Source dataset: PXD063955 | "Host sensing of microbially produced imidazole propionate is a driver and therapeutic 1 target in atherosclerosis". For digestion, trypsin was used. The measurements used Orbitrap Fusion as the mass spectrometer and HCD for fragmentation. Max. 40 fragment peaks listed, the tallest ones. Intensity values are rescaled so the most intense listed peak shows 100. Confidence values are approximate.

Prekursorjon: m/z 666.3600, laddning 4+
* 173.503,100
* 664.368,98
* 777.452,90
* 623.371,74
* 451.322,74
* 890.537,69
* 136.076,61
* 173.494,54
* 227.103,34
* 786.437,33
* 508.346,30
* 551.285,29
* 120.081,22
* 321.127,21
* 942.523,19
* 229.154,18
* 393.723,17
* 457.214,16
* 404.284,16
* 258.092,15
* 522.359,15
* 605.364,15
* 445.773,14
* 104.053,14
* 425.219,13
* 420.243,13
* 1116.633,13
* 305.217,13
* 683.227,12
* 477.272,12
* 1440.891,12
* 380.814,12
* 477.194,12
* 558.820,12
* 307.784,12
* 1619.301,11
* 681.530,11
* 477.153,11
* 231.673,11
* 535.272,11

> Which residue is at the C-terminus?
Lysine, K.

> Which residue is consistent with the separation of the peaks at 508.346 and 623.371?
Gap: 115.025 | Match: asparagine (N) with deamidation | Residue mass: 115.027

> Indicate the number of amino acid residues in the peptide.
It contains 19 residues.

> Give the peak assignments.
451.322: y1+ +K(+304.21); 508.346: y2+ +G; 623.371: y3+ +N(+0.98); 786.437: y4+ +Y; 393.723: y4++; 942.523: y6+ +GV; 420.243: b1+ +(+304.21)-D; 551.285: b2+ +M; 664.368: b3+ +I; 777.452: b4+ +I; 890.537: b5+ +L; 1116.633: b7+ +PE; 605.364: y3-H2O+; 227.103: int PE; 457.214: int PEMV; 104.053: immonium M; 136.076: immonium Y; 305.217: tag ion

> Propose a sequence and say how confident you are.
(+304.21)-DMIILPEMVGSMVGVYN(+0.98)GK(+304.21)
P(correct): 0.99

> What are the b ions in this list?
b1, b2, b3, b4, b5 and b7.

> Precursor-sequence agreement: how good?
Taking 666.3592 as the calculated m/z, the error equals +1.2 ppm.